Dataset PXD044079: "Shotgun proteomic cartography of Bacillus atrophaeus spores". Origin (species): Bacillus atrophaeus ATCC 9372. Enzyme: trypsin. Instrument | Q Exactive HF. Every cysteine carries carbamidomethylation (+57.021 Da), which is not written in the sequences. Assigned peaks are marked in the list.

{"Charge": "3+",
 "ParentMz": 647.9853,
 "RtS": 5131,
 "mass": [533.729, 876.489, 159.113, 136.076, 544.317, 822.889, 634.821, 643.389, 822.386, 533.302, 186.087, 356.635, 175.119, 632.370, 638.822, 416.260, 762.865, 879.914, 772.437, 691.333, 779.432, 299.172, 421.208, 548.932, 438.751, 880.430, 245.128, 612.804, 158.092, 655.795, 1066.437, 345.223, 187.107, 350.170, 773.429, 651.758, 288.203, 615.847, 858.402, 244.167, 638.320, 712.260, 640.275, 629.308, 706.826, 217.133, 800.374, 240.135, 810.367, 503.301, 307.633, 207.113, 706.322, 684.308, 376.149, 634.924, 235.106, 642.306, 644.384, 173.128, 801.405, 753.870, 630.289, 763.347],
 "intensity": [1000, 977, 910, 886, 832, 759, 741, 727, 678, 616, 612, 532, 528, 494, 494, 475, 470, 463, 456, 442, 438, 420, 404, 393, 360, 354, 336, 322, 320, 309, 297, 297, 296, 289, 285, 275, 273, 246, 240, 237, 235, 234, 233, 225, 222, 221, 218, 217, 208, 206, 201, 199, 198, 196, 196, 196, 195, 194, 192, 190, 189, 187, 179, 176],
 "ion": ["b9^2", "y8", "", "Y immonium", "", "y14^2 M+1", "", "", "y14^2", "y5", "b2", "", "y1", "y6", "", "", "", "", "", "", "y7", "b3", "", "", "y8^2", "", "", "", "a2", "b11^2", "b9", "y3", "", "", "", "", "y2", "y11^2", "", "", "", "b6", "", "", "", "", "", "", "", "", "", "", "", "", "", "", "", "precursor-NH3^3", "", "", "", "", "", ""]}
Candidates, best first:
  NAIPYDPEKPFVTSGIR with a calcium ion in place of two protons (+37.947 Da) (unlocalised) [90%]
Neutral mass: 1940.934 Da